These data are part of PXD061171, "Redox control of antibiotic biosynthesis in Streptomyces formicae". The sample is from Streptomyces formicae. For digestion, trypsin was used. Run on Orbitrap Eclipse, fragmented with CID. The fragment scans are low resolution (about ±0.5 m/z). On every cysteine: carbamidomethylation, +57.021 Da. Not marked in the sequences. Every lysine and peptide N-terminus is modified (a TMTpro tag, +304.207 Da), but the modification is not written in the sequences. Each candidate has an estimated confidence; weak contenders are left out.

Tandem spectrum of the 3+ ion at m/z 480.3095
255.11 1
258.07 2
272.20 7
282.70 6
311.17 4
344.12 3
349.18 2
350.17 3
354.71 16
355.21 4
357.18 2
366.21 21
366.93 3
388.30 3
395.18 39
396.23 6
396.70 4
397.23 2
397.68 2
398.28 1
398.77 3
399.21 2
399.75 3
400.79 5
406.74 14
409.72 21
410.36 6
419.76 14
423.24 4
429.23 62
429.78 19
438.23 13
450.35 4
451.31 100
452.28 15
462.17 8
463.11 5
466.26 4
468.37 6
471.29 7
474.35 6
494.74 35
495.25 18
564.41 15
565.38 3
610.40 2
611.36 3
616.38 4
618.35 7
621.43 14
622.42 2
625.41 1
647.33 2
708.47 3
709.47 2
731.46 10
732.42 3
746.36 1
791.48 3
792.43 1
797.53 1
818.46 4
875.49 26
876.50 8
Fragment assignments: 282.70 [y2++], 354.71 [y4++], 366.21 [b4++], 409.72 [b5++], 429.23 [b6-H2O++], 438.23 [b6++], 451.31 [y1+], 452.28 [y1+ iso1], 494.74 [b7++], 564.41 [y2+], 565.38 [y2+ iso1], 618.35 [b3+], 621.43 [y3+], 622.42 [y3+ iso1], 708.47 [y4+], 709.47 [y4+ iso1], 731.46 [b4+], 732.42 [b4+ iso1], 818.46 [b5+], 875.49 [b6+], 876.50 [b6+ iso1]
Proposed peptides:
1) AELLSGLK (99%)
Formula: C53[13C]14H117N11[15N]4O18
Calculated monoisotopic mass: 1437.9052 Da
Backbone bonds with an ion: 5 of 7
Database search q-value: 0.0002
Source protein: Malonyl CoA-acyl carrier protein transacylase (KY5_7338, A0A291QLG2)
Protein positions: 546-553
Precursor neutral mass: 1437.907 Da
Order not fixed by the main ion series: A1-L3